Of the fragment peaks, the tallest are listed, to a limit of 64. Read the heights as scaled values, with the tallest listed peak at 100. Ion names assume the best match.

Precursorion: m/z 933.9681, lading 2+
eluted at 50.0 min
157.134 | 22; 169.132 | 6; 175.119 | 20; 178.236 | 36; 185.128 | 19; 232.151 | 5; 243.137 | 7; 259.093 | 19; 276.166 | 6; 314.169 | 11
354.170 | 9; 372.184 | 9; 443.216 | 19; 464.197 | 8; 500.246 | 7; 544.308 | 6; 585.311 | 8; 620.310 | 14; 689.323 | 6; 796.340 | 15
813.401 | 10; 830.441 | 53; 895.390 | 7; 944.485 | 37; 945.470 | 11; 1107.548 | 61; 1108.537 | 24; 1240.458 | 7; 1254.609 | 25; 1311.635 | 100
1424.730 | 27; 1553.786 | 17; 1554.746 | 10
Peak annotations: 175.119: y1; 276.166: y2; 620.310: y5; 830.441: y7; 944.485: y8; 1107.548: y9; 1254.609: y10; 1311.635: y11; 1424.730: y12; 1553.786: y13; 185.128: b2; 314.169: b3; 443.216: b4; 813.401: y7-NH3; 157.134: a2; 243.137: internal IE; 259.093: internal EE
Hits:
1) AIEELGFYNPITNETR [99%]
Theoretical neutral mass: 1865.9159 Da
Share of listed intensity explained: 73%
Protein match: Small ribosomal subunit protein bS16c (rps16, M9PS19)
Measured neutral mass: 1865.922 Da
Residues the ladder does not order: A1-I2, P10-I11, T12-E14

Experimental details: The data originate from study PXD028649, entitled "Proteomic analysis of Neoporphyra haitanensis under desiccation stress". Organism(s): Pyropia haitanensis. The sample: material: thalli; treatment: hydrated (control). The proteins had been digested by trypsin. Note that the data were acquired on Orbitrap Fusion Lumos with HCD fragmentation.